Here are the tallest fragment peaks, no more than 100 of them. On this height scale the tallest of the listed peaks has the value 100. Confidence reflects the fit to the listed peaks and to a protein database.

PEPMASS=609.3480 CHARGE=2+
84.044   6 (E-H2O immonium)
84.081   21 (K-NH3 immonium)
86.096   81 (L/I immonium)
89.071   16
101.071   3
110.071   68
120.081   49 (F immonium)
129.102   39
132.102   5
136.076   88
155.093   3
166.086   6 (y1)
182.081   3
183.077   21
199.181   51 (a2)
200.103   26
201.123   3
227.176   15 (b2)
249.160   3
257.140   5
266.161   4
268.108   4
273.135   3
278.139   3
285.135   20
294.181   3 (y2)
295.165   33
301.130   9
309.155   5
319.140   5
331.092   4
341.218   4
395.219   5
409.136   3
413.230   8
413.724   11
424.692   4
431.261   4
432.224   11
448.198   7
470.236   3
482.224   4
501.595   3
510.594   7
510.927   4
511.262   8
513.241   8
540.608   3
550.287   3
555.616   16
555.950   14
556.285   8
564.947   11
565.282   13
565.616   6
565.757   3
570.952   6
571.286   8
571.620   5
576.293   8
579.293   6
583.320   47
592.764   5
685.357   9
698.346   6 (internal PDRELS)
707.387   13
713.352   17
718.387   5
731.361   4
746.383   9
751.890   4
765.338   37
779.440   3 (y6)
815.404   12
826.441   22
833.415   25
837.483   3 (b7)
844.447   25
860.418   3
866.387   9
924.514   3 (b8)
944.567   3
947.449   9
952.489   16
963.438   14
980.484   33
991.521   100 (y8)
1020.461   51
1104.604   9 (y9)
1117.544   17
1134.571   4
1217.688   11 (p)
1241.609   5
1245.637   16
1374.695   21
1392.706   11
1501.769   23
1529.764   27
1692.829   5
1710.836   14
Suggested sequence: ILPDRELSKF
ID confidence: strong, 95%
Next best: -
PTMs: none
Precursor error: -0.1 ppm
Matched intensity: 25%
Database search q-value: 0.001
Source protein: Ral GTPase-activating protein subunit beta (RALGAPB, Q86X10)
Location: 592-601
Organism: Homo sapiens
Probable second peptide in the scan: LPRTDYSFHKFHYL, charge 3, m/z 608.65; its peaks: 132.102 [y1], 295.165 [y2], 432.224 [y3], 579.293 [y4], 583.320 [b5], 707.387 [y5], 746.383 [b6], 833.415 [b7], 844.447 [y6], 980.484 [b8], 1117.544 [b9], 1241.609 [y9], 1245.637 [b10], 1392.706 [b11], 1529.764 [b12], 1692.829 [b13], 1710.836 [y13]

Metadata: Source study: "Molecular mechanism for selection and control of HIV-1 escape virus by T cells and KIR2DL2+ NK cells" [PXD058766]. Species in the dataset: Homo sapiens and Human immunodeficiency virus 1. The study examines how HLA-C*12:02-restricted CD8+ T cells select an HIV-1 Pol escape mutant (PolV472A) and how KIR2DL2+ NK cells recognise cells infected with it. HLA class I immunopeptidomes were profiled from CD4.221-C*12:02 cells infected with wild-type NL4-3 or the PolV472A mutant virus, each sample split into odd and even HPLC fraction pools. Sample conditions: strain: CD4.221-C*12:02; material: B lymphoblastoid cells; treatment: HIV-1 NL4-3 PolV472A infection; genotype: virus Pol V472A mutant; time: 3 days post infection; extract: HLA class I peptides (W6/32 immunoprecipitation); fraction: even fraction pool. Keep in mind that nobody digested this sample with a protease before measuring it. Spectra from Q Exactive HF.